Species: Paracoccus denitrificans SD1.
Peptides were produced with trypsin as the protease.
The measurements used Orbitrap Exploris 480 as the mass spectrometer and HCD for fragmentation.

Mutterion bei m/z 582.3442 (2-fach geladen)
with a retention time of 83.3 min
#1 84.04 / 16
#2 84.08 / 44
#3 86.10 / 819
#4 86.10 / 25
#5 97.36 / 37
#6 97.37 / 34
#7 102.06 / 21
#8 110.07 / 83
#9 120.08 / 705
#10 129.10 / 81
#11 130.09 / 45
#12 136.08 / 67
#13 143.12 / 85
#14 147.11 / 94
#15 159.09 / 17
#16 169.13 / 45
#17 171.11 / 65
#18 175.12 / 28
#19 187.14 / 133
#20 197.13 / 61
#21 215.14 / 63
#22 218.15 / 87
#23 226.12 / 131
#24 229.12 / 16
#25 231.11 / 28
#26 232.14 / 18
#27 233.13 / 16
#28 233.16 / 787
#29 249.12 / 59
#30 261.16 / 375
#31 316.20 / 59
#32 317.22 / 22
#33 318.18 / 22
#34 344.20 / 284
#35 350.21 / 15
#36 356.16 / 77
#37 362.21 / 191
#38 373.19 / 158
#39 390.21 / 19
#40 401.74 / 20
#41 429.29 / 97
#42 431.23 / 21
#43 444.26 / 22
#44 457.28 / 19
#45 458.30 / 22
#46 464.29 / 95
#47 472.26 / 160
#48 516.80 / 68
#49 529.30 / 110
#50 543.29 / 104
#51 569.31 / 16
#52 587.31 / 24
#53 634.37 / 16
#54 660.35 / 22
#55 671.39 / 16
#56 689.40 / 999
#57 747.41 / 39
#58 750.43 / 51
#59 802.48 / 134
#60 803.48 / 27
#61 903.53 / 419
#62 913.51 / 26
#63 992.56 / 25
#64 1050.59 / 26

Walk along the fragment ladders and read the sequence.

At charge 2+, a precursor m/z of 582.3442 gives a neutral mass of 1162.674 Da.

Reading the y ions from the C-terminus, with water plus a proton (19.018) as the start:
y1 147.11: +128.09 = K
y2 218.15: +71.04 = A
y3 317.22: +99.07 = V
y4 464.29: +147.07 = F
y6 689.40: +225.11 = a gap (could be P + Q, in either order)
y7 802.48: +113.08 = L/I
y8 903.53: +101.05 = T
y9 1050.59: +147.06 = F
MH+ minus the last y ion: 113.09 = L/I

Reading the b ions from the N-terminus, with a proton (1.007) as the start:
b2 261.16: +260.15 = a gap (could be F + L/I, in either order)
b3 362.21: +101.05 = T

That gives LFTL<gap 225.11>FVAK; these steps do not settle the rest. I and L are not distinguished.

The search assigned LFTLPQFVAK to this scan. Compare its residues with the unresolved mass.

PQ weighs 225.111, for the gap of 225.11.
The whole peptide comes to 1162.675 Da, against 1162.674 measured.

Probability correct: 0.99
Peaks accounted for: y1 = 147.11; y2 = 218.15; y3 = 317.22; y4 = 464.29; y6 = 689.40; y7 = 802.48; y7(2+) = 401.74; y8 = 903.53; y9 = 1050.59; b2 = 261.16; b3 = 362.21; y1-H2O = 129.10; y1-NH3 = 130.09; y9-H2O(2+) = 516.80; b3-H2O = 344.20; b4-H2O = 457.28; a2 = 233.16; internal VA-CO = 143.12; internal VA = 171.11; internal TL-CO = 187.14; internal TL-H2O = 197.13; internal TL = 215.14; internal PQ = 226.12; internal FT-H2O = 231.11; internal FT = 249.12; internal FVA = 318.18; internal PQF = 373.19; internal PQFV = 472.26; internal PQFVA = 543.29; Q-NH3 immonium = 84.04; K-NH3 immonium = 84.08; L/I immonium = 86.10; F immonium = 120.08